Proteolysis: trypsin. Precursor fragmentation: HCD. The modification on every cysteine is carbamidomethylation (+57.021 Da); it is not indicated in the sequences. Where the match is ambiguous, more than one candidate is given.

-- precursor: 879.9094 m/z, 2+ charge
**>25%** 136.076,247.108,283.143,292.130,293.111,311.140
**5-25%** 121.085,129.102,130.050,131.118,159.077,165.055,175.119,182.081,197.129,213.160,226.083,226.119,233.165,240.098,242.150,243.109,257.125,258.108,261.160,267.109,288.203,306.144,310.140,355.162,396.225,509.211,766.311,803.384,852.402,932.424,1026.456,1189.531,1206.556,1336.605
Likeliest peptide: FYLAGNHEQEFLQY
Confidence in the match: 99%
Chemical formula: C83H111N19O24
Calculated monoisotopic mass: 1757.8049 Da
Mass error: -0.4 ppm
Bonds covered: 7 of 13
Identified fragments: 182.08 = y1, 310.14 = y2, 311.14 = b2, 803.38 = b7, 932.42 = b8, 1189.53 = b10, 1336.61 = b11, 292.13 = y2-H2O, 293.11 = y2-NH3, 283.14 = a2, 396.23 = a3, 233.17 = internal-FL-CO, 240.10 = internal-EQ-H2O, 242.15 = internal-LQ, 243.11 = internal-AGN, 258.11 = internal-EQ, 261.16 = internal-FL, 267.11 = internal-HE, 509.21 = internal-NHEQ, 136.08 = imm(Y)